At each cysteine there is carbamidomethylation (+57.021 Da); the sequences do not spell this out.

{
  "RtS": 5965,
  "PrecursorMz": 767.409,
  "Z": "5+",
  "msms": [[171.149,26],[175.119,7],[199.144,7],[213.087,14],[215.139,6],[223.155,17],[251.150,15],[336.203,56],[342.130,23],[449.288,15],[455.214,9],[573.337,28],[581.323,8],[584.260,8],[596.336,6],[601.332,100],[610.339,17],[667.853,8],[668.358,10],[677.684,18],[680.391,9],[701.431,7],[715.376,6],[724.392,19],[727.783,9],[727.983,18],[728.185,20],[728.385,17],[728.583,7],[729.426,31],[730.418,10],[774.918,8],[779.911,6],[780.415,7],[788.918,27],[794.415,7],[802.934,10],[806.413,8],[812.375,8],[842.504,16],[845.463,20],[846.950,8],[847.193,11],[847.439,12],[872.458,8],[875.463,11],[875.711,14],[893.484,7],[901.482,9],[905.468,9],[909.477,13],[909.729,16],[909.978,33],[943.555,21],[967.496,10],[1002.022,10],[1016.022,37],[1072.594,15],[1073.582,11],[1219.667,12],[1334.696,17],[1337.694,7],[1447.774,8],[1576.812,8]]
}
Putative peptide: VVHIIQSREPSLKNSNPDEIEIDFETLKPS(+27.99)TLR (uncertain, 55%); VVHIIQSREPSLKNSNPDEIEIDFETLKPST(+27.99)LR (outside chance, 30%)
These differ only in where the modification sits.
Protein match: Bromodomain-containing protein 4 (BRD4, O60885)
Protein positions: 633-665
Neutral mass: 3832.009 Da
Matched peaks, taking the likeliest candidate:
y5: 601.332
b3: 336.203
y17++: 1016.022
y15++: 909.978
y6: 729.426
y13++: 788.918
a2: 171.149
internal-PDE: 342.130
y8: 943.555
y14++: 845.463
y31^5 13C2: 728.185
y12++: 724.392
y31^5 13C: 727.983
y17+++: 677.684
y11: 1334.696
y31^5 13C3: 728.385
internal-HI-CO: 223.155
y10++: 610.339
y7: 842.504
internal-HI: 251.150
y9: 1072.594
b4: 449.288
internal-PD: 213.087
y10: 1219.667
y16++: 967.496
y11++ 13C: 668.358
y31^5: 727.783
y15-NH3++: 901.482
b12++: 680.391
internal-PDEI: 455.214
internal-PDEIE: 584.260
y12: 1447.774
y11++: 667.853
y13: 1576.812
y13-NH3++: 780.415
y1: 175.119
b2: 199.144
b16-NH3++: 893.484
y23++: 1337.694
internal-TL: 215.139
y13-H2O++: 779.911
b19+++: 715.376

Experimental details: The analysed material came from Homo sapiens. Sample conditions: strain: HEK293T; material: Myc-BRD4 immunoprecipitate gel band; genotype: overexpression of Myc-BRD4. Protease for the digest: trypsin. MS2 spectra: HCD, acquired on Orbitrap Fusion Lumos.